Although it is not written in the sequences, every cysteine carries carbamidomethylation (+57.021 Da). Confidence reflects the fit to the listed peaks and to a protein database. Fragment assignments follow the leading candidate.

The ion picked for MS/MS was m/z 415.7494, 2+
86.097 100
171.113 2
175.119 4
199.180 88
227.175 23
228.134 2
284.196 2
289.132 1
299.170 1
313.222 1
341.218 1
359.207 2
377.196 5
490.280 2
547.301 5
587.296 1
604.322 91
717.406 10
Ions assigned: y1 +R (175.119), y3 +AM (377.196), y4 +L (490.280), y5 +G (547.301), y6 +G (604.322), y7 +L (717.406), y7²⁺ (359.207), b2 +LL (227.175), b3 +G (284.196), b4 +G (341.218), y2-NH3 (289.132), y6-NH3 (587.296), a2 (199.180), a4 (313.222), internal LG (171.113), internal LGG (228.134), internal GGLA (299.170), immonium L/I (86.097)
First choice: LLGGLAMR
ID confidence: near certain
Modified residues: none; Chemical formula: C36H67N11O9S; Calculated mass: 829.4844 Da; Error: -0.2 ppm; Share of listed intensity explained: 100%; Bonds covered: 6 of 7; Protein match: 40S ribosomal protein S3 (CNAG_00116, J9VD88); Position in protein: 111-118; Organism: Cryptococcus neoformans; Measured neutral mass: 829.484 Da

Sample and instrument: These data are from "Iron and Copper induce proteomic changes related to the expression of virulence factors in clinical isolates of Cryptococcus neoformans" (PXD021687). Taxon: Cryptococcus neoformans VNI. The sample: strain: clinical isolate 2807 (VNI); material: cytoplasmic protein extract of yeast cells; medium: minimal medium. Proteins were digested with trypsin. Which instrument? Q Exactive HF.